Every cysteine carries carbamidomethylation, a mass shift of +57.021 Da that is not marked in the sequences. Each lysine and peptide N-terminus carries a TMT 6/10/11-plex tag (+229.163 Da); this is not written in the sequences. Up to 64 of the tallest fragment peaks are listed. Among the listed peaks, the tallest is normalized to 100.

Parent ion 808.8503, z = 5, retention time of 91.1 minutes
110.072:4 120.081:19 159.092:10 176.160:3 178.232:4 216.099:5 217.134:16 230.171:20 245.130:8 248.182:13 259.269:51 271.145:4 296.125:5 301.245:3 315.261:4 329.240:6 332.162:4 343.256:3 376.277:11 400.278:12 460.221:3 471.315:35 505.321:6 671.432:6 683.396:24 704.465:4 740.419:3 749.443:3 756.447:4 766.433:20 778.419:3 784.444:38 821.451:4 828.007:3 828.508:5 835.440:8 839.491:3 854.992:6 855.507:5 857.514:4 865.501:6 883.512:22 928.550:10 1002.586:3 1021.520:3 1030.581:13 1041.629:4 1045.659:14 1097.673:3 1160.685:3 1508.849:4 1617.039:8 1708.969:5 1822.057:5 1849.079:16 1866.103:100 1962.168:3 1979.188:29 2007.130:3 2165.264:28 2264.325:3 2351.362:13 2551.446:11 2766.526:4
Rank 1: VAAPDTVFPFSQAESVWLPNHKDVLETARK
Posterior probability: 0.99
Alternative assignments: nothing close
Modified residues: only the fixed ones; Monoisotopic mass: 4039.2140 Da; Precursor error: +0.3 ppm; Bond coverage: 19 of 29; Protein's organism: Bacillus subtilis; Observed mass: 4039.215 Da
Annotation: {"110.072": "H immonium", "120.081": "F immonium", "159.092": "W immonium", "216.099": "internal-SQ", "217.134": "internal-FP-CO", "230.171": "intact tag", "245.130": "internal-FP", "301.245": "a1", "329.240": "b1", "332.162": "internal-PFS", "376.277": "y1", "400.278": "b2", "460.221": "internal-PFSQ", "471.315": "b3", "683.396": "b5", "704.465": "y4", "756.447": "a6", "766.433": "b6-H2O", "784.444": "b6", "821.451": "internal-PNHKD", "828.007": "y10^2+", "828.508": "y10^2+ isotope", "865.501": "b7-H2O", "883.512": "b7", "1002.586": "a8", "1030.581": "b8", "1045.659": "y7", "1160.685": "y8", "1849.079": "y12-NH3", "1866.103": "y12", "1962.168": "y13-NH3", "1979.188": "y13", "2165.264": "y14", "2264.325": "y15", "2351.362": "y16", "2551.446": "y18", "2766.526": "y20"}

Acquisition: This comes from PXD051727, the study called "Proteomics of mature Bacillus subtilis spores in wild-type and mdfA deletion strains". The biological material was derived from Bacillus subtilis PY79. Sample conditions: strain: PY79; material: mature spores; extract: high pH reversed-phase peptide fraction; fraction: 7. Proteolysis was carried out with trypsin. MS used: Orbitrap Fusion.